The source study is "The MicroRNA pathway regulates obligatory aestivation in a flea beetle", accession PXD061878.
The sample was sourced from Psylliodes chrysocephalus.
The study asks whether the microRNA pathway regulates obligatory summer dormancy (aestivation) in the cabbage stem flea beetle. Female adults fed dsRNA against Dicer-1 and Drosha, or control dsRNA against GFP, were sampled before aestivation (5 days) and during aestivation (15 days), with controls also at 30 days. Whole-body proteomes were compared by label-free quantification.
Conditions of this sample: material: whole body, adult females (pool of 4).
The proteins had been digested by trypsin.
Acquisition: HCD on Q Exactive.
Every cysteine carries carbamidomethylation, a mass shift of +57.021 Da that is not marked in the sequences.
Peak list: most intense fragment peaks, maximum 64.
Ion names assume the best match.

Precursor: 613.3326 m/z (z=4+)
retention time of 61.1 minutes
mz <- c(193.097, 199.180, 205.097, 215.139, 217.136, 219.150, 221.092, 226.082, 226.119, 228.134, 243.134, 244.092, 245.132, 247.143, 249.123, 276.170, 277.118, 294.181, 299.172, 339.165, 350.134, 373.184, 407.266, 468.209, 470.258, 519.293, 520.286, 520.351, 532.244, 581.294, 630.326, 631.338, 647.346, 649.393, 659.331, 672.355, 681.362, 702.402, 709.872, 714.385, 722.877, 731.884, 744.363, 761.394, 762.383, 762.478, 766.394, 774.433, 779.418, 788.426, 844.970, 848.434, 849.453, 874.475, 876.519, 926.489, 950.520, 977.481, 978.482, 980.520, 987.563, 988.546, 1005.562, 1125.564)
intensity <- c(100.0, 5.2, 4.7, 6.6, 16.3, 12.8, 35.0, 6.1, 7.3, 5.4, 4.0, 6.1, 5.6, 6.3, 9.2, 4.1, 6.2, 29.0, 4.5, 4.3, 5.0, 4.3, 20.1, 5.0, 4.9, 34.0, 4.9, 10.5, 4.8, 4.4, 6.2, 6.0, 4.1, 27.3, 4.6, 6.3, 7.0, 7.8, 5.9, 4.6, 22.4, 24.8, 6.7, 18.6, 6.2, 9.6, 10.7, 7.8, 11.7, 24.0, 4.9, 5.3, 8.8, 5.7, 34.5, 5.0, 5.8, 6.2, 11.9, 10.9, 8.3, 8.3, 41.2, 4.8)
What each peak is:
mz,ion
276.17,y2-18
294.18,y2
519.29,y4
630.33,y5-17
631.34,y15^3+
647.35,y5
672.36,b11-18^2+
681.36,b11^2+
722.88,b12-18^2+
731.88,b12^2+
744.36,y6-17
761.39,y6
779.42,b13-18^2+
788.43,b13^2+
844.97,b14^2+
874.48,y7
987.56,y8
Hits:
1. KPFANVNRWFTTLINQPQFK as its M+1 isotope, probability 90%
Modifications: none
Calculated mass: 2448.3066 Da
Share of listed intensity explained: 29%
Protein match: Elongation factor 1-gamma (PSYICH_LOCUS10838, A0A9P0D676)
Organism: Psylliodes chrysocephalus
Order taken from the database: K1-N5, V6-T11, P17-Q18, F19-K20